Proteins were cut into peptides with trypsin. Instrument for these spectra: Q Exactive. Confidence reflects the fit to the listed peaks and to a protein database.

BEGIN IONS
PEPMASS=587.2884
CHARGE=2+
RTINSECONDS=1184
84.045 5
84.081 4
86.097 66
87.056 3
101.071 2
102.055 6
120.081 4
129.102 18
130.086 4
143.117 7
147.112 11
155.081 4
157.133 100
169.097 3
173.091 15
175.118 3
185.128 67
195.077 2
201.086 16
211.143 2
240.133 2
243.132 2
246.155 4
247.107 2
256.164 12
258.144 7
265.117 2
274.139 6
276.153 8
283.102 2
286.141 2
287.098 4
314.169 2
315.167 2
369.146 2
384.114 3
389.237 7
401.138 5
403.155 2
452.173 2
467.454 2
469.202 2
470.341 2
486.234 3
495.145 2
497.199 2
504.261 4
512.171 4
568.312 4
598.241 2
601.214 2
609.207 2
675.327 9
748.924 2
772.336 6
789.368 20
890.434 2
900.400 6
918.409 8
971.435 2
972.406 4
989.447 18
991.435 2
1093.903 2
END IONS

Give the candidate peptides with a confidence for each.
ALAENGNDIEK
Confidence in the match: confident, 99%

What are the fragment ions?
E-H2O immonium = 84.05; K-NH3 immonium = 84.08; L/I immonium = 86.10; N immonium = 87.06; E immonium = 102.06; y1-H2O = 129.10; y1-NH3 = 130.09; y1 = 147.11; a2 = 157.13; internal-AE-CO = 173.09; b2 = 185.13; internal-AE = 201.09; internal-IE = 243.13; b3 = 256.16; y2-H2O = 258.14; y2 = 276.15; internal-GND = 287.10; internal-LAE = 314.17; y3 = 389.24; internal-NGND = 401.14; y4 = 504.26; y6 = 675.33; y7-NH3 = 772.34; y7 = 789.37; y8-H2O = 900.40; y8 = 918.41; y9-H2O = 971.44; y9 = 989.45

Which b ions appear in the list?
b2 and b3.

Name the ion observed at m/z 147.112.
m/z 147.112 represents y1, namely the last residue (K), charge 1+.

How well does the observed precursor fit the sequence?
Since the calculated m/z is 587.2909, the error works out to -4.3 ppm.

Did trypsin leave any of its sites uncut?
No missed cleavages.